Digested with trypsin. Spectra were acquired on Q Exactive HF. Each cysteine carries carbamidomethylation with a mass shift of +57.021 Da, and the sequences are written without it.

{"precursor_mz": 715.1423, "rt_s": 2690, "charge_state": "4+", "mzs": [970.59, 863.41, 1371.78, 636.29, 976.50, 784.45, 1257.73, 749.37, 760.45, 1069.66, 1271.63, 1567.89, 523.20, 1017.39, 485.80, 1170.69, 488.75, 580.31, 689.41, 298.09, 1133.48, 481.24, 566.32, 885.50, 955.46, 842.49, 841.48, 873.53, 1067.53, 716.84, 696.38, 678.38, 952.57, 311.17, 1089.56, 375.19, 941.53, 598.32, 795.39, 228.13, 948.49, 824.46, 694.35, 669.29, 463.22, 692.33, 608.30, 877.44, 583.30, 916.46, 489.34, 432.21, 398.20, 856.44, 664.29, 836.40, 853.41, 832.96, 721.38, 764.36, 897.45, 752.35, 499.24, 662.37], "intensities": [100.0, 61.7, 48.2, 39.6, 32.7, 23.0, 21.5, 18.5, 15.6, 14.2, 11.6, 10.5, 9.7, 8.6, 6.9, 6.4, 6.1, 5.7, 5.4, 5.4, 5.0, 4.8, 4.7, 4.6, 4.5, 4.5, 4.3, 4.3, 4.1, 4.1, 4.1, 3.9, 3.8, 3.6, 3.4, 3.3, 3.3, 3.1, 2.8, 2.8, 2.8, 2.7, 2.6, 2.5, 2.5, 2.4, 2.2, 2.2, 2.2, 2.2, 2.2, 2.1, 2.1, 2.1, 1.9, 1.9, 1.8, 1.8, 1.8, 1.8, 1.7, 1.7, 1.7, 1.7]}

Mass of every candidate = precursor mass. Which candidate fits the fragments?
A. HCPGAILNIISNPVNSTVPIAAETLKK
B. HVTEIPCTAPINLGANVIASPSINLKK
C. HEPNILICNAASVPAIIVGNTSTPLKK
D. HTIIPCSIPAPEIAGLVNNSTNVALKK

HCPGAILNIISNPVNSTVPIAAETLKK, listed as A. How many b and y ions does each candidate match? 24 for A, 1 for B, 0 for C and 0 for D.

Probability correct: 99%
Fragment assignments: 228.13 = LN internal, 298.09 = b2, 311.17 = NPV internal, 375.19 = b7^2+, 398.20 = SNPV internal, 432.21 = b8^2+, 485.80 = y9^2+, 488.75 = b9^2+, 489.34 = y4, 523.20 = b5, 566.32 = PGAILN internal, 583.30 = PIAAET internal, 598.32 = PVNSTV internal, 608.30 = a6, 636.29 = b6, 689.41 = y6, 694.35 = b13^2+, 749.37 = b7, 760.45 = y7, 784.45 = y15^2+, 832.96 = y16-NH3^2+, 841.48 = y16^2+, 863.41 = b8, 873.53 = y8, 941.53 = y18^2+, 952.57 = y9-H2O, 970.59 = y9, 976.50 = b9, 1069.66 = y10, 1170.69 = y11, 1257.73 = y12, 1371.78 = y13, 1567.89 = y15